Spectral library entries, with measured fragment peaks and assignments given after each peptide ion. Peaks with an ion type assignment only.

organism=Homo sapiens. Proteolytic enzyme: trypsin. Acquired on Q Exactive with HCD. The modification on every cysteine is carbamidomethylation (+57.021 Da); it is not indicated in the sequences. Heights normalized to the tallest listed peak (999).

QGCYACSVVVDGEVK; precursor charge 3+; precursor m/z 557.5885
101.072 / 138 "a1";
129.102 / 498 "y1-H2O";
130.086 / 168 "y1-NH3";
133.043 / 443 "imm(C(cam))";
136.076 / 549 "imm(Y)";
147.112 / 497 "y1";
246.181 / 656 "y2";
302.097 / 479 "internal DGE";
329.091 / 396 "b3-NH3";
346.116 / 172 "b3";
401.165 / 490 "internal VDGE";
432.250 / 999 "y4";
492.156 / 106 "b4-NH3";
509.179 / 395 "b4";
547.269 / 601 "y5";
563.186 / 150 "b5-NH3";
580.219 / 180 "b5";
646.340 / 650 "y6";
745.408 / 997 "y7";
809.270 / 119 "b7-H2O";
844.481 / 173 "y8"
P(correct): 0.99